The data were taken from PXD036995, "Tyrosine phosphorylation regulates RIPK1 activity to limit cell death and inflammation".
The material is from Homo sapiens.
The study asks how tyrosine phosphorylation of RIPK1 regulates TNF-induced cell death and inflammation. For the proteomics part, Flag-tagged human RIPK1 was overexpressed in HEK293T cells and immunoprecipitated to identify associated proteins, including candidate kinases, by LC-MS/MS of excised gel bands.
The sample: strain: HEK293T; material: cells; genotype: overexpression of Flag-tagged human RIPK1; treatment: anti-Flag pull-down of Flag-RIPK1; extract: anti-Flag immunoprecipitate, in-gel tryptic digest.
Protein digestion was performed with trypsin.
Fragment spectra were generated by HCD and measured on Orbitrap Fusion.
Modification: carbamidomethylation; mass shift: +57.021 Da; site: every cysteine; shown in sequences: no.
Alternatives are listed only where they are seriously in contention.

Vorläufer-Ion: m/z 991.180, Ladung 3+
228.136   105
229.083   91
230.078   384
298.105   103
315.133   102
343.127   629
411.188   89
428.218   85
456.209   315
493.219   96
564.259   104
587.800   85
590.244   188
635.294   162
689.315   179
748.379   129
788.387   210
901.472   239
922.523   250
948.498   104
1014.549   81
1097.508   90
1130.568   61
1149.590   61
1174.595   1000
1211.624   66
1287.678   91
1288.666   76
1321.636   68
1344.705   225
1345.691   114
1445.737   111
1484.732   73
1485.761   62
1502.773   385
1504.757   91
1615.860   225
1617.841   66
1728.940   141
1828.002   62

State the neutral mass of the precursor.
The m/z less the proton mass (1.00728), all multiplied by 3, is 2970.518 Da.

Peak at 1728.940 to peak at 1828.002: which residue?
The match is valine (V): gap 99.062, residue mass 99.068.

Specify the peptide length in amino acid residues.
28 residues long.

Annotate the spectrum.
int NL = 228.136; b_2 = 229.083; int DN = 230.078; a_3 = 315.133; b_3 = 343.127; a_4 = 428.218; b_4 = 456.209; y_4 = 493.219; y_5 = 564.259; y_11++ = 587.800; int PTEFD = 590.244; y_6 = 635.294; int PTEFDV = 689.315; y_7 = 748.379; y_9 = 948.498; y_11 = 1174.595; y_12 = 1287.678; y_13 = 1344.705; y_14 = 1445.737; y_15-NH3 = 1485.761; y_15 = 1502.773; y_16 = 1615.860; y_17 = 1728.940; y_18 = 1828.002

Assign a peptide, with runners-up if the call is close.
{"[Acetyl]-ADNLPTEFDVVIIGTGLPESILAAACSR": "99%"}

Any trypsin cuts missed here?
Missed sites: 0.

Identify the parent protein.
Rab proteins geranylgeranyltransferase component A 2 (CHML, P26374), residues 2 to 29.